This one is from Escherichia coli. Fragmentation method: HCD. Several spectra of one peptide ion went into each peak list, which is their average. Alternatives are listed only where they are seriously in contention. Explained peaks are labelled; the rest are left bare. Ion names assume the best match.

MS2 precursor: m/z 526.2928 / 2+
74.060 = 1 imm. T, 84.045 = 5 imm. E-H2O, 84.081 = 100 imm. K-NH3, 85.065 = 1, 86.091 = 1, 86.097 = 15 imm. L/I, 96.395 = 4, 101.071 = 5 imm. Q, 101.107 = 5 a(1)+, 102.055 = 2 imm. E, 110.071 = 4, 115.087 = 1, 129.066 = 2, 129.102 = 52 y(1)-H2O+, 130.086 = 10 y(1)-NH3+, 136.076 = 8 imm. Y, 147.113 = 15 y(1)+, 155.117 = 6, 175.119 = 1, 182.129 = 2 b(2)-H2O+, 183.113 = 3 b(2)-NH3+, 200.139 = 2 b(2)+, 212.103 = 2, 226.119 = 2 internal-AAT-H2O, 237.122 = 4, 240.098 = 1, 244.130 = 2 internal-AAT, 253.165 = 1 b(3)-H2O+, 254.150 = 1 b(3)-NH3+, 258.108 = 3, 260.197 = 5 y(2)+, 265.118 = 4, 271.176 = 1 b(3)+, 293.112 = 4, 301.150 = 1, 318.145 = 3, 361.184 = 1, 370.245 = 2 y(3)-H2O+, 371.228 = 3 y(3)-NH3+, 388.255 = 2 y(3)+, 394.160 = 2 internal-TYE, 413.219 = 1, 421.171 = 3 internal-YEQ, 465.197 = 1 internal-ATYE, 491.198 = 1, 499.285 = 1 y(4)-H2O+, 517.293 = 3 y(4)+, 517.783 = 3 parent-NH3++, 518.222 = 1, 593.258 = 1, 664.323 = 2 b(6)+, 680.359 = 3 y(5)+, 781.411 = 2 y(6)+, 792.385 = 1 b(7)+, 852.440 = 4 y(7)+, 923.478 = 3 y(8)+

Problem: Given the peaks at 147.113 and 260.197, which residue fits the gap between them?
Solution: Difference 113.084, in line with leucine or isoleucine (L/I) (residue mass 113.084).

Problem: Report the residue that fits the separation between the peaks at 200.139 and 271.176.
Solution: For a gap of 71.037, the match is alanine (A), with residue mass 71.037.

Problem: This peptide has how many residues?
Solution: A total of 9 residues.

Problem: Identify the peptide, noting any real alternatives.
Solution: KAATYEQIK, very high

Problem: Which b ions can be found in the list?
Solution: b2, b3, b6 and b7.

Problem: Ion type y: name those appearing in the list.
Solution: y1, y2, y3, y4, y5, y6, y7 and y8.

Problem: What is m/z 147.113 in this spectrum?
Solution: m/z 147.113: y(1)+, the last residue (K), charge 1+.